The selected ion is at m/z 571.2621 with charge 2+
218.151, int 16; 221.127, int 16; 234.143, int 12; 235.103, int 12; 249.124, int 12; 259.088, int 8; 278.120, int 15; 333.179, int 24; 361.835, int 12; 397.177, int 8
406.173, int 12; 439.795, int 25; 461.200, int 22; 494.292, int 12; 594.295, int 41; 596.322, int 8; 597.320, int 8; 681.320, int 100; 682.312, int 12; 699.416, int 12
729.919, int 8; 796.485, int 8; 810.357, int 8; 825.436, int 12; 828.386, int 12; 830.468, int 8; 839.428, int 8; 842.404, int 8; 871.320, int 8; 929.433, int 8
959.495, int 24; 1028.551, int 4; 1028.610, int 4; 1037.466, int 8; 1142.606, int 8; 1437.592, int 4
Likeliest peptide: (pyro)-QTTFSNFDAK
Estimated probability: 99%
Other contenders: none
Modified residues: cyclisation to pyroglutamate on the N-terminus; Chemical formula: C51H72N12O18; Calculated mass: 1140.5088 Da; Precursor mass error: +0.8 ppm; Matched intensity: 47%; Bonds covered: 6 of 9; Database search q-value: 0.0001; Order not fixed by the main ion series: Q1-T2, N6-F7, A9-K10
What each peak is:
218.151: y2
221.127: internal TF-CO
249.124: internal TF
333.179: y3
461.200: b4
594.295: y5
681.320: y6
828.386: y7
929.433: y8

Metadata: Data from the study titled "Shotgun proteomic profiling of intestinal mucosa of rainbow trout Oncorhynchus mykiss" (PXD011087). The sample was obtained from Oncorhynchus mykiss. The sample: material: posterior intestinal mucosa; treatment: Yersinia ruckeri biotype 1 (CSF007-82) bath exposure; time: 3 days post exposure; extract: FASP tryptic digest. Proteolysis was carried out with trypsin. MS instrument: TripleTOF 5600.